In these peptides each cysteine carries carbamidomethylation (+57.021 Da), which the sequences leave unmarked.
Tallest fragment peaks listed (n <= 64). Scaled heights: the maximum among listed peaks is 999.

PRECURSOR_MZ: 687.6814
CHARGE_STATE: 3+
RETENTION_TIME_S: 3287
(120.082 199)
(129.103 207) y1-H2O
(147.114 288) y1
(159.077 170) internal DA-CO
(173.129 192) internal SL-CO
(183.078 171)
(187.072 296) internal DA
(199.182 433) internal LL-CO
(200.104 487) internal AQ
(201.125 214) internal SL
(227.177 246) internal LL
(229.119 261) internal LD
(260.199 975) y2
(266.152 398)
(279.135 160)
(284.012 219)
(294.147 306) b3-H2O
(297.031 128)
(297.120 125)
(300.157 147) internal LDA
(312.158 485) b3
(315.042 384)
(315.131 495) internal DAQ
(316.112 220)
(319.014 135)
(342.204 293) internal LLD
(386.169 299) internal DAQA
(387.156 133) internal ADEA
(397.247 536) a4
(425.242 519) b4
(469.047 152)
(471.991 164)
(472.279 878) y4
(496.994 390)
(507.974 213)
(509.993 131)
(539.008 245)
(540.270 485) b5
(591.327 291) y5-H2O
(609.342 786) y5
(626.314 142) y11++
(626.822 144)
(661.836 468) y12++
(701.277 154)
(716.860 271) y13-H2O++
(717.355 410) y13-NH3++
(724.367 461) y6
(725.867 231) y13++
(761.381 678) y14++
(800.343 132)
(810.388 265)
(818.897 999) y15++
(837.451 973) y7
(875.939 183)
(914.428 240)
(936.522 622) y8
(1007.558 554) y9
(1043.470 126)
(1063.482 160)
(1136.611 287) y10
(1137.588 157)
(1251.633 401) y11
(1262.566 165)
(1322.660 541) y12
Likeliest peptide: [Gln->pyro-Glu]-QSLLDAQADEAVLDHPDLK
Estimated probability: 99%
Calculated mass: 2060.0062 Da
Bonds covered: 15 of 18
Protein match: COMM domain-containing protein 3 (COMMD3, Q9UBI1)
Position in protein: 34-52
Residues the ladder does not order: Q1-L3, P16-D17

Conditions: This sample is of Homo sapiens origin. Fragmentation type: HCD.